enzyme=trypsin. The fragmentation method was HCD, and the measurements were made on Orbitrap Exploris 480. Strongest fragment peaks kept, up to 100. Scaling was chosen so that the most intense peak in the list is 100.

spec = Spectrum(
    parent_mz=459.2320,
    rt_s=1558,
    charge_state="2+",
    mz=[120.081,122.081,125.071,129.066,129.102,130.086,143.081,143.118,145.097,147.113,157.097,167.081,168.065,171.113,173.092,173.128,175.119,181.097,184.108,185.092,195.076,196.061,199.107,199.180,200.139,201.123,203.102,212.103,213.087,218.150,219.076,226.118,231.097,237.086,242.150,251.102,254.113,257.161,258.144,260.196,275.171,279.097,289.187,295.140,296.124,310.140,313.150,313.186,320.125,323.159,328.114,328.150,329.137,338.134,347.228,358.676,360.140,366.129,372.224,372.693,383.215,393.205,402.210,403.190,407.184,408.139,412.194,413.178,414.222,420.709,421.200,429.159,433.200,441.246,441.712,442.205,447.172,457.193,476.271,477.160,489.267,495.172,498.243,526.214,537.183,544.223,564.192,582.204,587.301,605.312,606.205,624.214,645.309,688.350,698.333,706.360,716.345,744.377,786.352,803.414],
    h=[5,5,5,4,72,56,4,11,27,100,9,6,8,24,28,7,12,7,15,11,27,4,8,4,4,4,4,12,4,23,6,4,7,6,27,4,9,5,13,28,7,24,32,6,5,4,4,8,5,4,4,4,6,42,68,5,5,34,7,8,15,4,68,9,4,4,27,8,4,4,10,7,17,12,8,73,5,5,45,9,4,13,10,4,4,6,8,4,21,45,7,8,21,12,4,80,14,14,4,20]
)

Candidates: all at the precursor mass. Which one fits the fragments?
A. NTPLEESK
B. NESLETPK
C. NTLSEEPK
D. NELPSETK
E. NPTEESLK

Option: E; peptide: NPTEESLK. b and y ions with a match: 5 for A, 3 for B, 4 for C, 3 for D and 10 for E.

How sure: 0.99
Annotation:
147.113	y1
260.196	y2
347.228	y3
476.271	y4
605.312	y5
706.360	y6
803.414	y7
402.210	y7^2
212.103	b2
313.150	b3
129.102	y1-H2O
130.086	y1-NH3
587.301	y5-H2O
688.350	y6-H2O
393.205	y7-H2O^2
195.076	b2-NH3
295.140	b3-H2O
296.124	b3-NH3
184.108	a2
171.113	internal PT-CO
173.128	internal SL-CO
181.097	internal PT-H2O
199.107	internal PT
201.123	internal SL
203.102	internal TE-CO
213.087	internal TE-H2O
231.097	internal TE
310.140	internal PTE-H2O
328.150	internal PTE
360.140	internal TEE
447.172	internal TEES
457.193	internal PTEE
544.223	internal PTEES